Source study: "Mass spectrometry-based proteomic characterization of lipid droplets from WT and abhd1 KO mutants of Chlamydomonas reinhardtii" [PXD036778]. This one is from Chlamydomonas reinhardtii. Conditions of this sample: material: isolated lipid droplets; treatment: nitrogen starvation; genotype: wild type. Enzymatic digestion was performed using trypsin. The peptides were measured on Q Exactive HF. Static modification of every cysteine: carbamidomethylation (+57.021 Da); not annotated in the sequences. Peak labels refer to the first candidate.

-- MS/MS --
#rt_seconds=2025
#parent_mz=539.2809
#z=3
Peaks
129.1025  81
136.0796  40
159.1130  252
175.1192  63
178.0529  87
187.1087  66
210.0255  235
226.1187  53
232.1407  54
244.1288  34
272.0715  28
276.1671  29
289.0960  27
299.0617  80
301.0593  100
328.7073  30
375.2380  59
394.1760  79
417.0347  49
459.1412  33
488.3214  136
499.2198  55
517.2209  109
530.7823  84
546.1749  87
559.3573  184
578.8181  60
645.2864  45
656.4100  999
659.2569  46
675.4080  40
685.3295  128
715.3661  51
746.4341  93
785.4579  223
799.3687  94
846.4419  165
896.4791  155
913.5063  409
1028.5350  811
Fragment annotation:
ion	m/z
y6	656.4100
y9	1028.5350
y8	913.5063
a2	159.1130
y7	785.4579
y5	559.3573
y8-NH3	896.4791
y4	488.3214
b2	187.1087
y1	175.1192
y10++	578.8181
y3	375.2380
y13++	715.3661
internal DK	244.1288
y6++	328.7073
y2	276.1671
Hits: {"SVSADKDQEPALVTR": 0.99}
Mods: none
Chemical formula: C67H114N20O26
Theoretical neutral mass: 1614.8213 Da
Matched intensity: 65%
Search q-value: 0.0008
Protein: Glycerol-3-phosphate acyltransferase (CHLRE_06g273250v5, H9CTH0)
Protein positions: 33-47
Species: Chlamydomonas reinhardtii